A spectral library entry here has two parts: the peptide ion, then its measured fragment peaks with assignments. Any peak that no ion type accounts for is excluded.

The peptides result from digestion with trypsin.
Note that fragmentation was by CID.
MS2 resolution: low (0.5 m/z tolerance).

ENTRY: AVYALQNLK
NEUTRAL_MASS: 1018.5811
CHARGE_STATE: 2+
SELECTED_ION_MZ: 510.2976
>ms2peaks
425.26 [100] = y7++
849.53 [66] = y7+
615.43 [30] = y5+
686.45 [26] = y6+
502.33 [21] = y4+
405.16 [18] = b4+
501.42 [10] = p-H2O++
374.25 [10] = y3+
334.17 [9] = b3+
850.52 [6] = y7+ isotope
171.04 [6] = b2+
646.41 [5] = b6+
873.55 [5] = b8+
490.35 [4] = a5+
518.33 [4] = b5+
484.31 [4] = y4-H2O+
832.48 [3] = y7-NH3+
616.45 [3] = y5+ isotope
406.14 [2] = b4+ isotope
$$$$
Conf.: firm

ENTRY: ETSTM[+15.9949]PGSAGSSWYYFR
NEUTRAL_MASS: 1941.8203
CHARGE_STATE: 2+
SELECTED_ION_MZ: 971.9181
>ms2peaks
1377.70 [100] = y12+
1378.75 [57] = y12+ isotope
1065.63 [36] = y8+
1136.64 [31] = y9+
689.62 [20] = y12++
921.68 [15] = y6+
1137.68 [15] = y9+ isotope
1066.59 [13] = y8+ isotope
1223.69 [12] = y10+
485.26 [10] = y3+
548.31 [9] = b5-H2O+
856.90 [9] = y15++
648.43 [8] = y4+
763.08 [7] = y13++
1360.83 [7] = y12-NH3+
1008.56 [7] = y7+
1440.69 [7] = b14-H2O+
834.45 [5] = y5+
848.21 [5] = y15-H2O++
$$$$
Conf.: firm

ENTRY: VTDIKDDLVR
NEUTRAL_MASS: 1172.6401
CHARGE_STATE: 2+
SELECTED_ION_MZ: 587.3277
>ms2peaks
578.59 [100] = p-H2O++
745.51 [47] = y6+
487.59 [46] = y8++
617.38 [44] = y5+
538.12 [40] = y9++
429.97 [37] = y7++
858.57 [24] = y7+
387.27 [22] = y3+
746.58 [19] = y6+ isotope
787.42 [18] = b7+
502.35 [18] = y4+
973.54 [15] = y8+
316.16 [15] = b3+
401.24 [11] = a4+
672.40 [10] = b6+
618.43 [9] = y5+ isotope
298.18 [8] = b3-H2O+
859.63 [8] = y7+ isotope
373.48 [8] = y6++
788.43 [7] = b7+ isotope
388.41 [5] = y3+ isotope
201.19 [5] = b2+
175.19 [4] = y1+
999.50 [4] = b9+
1000.60 [3] = b9+ isotope
503.46 [3] = y4+ isotope
$$$$
Conf.: firm

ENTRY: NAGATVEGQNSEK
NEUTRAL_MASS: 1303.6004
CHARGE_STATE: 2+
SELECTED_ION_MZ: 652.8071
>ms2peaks
791.45 [100] = y7+
643.69 [83] = p-H2O++
991.53 [78] = y9+
890.52 [57] = y8+
662.37 [49] = y6+
1119.62 [32] = y11+
496.28 [31] = y9++ or b6-H2O+
551.39 [22] = y11-H2O++
792.47 [20] = y7+ isotope
992.57 [15] = y9+ isotope
514.30 [15] = b6+
560.29 [14] = y11++
477.30 [14] = y4+
891.48 [13] = y8+ isotope
625.41 [12] = b7-H2O+
314.13 [11] = b4+
243.07 [10] = b3+
1062.58 [10] = y10+
595.76 [8] = y12++
415.15 [8] = b5+
1120.64 [8] = y11+ isotope
397.21 [7] = b5-H2O+
663.35 [6] = y6+ isotope
1101.63 [6] = y11-H2O+
363.19 [6] = y3+
605.32 [6] = y5+
$$$$
Conf.: firm